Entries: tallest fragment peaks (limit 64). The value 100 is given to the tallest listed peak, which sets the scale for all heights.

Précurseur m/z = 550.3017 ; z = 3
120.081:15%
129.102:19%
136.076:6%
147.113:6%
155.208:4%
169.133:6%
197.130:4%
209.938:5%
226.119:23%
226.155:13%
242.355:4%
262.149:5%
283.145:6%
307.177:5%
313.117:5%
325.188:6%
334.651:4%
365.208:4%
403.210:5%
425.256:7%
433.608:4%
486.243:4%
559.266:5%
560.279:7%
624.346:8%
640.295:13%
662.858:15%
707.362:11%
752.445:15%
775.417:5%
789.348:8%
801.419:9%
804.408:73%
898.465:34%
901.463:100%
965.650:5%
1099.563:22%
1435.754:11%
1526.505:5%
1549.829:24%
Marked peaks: 129.102 (y1-H2O); 147.113 (y1); 169.133 (a2); 197.130 (b2); 226.119 (int(PQ)); 226.155 (int(PK)); 307.177 (b3-H2O); 325.188 (b3); 662.858 (y13 2+); 707.362 (y7); 775.417 (y15 2+); 804.408 (y8); 901.463 (y9); 1099.563 (y11); 1435.754 (y14-NH3); 1549.829 (y15)
Putative IDs:
- VPQPKPTPPASESSVK | firm, 99%
Formula: C73H121N19O24; Precursor mass error: +0.1 ppm; Intensity explained: 65%; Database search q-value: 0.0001; Source protein: E3 SUMO-protein ligase PIAS2 isoform X1 (LOC113505171, A0A7E5WS08); Organism: Trichoplusia ni; Order taken from the database: P4-K5, P6-T7, A10-V15

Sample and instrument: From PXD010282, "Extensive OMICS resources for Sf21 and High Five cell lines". Organisms in this study: Spodoptera frugiperda and Trichoplusia ni. Digest: trypsin. The peak lists were processed by MaxQuant, which moves fragments of known charge to their 1+ m/z.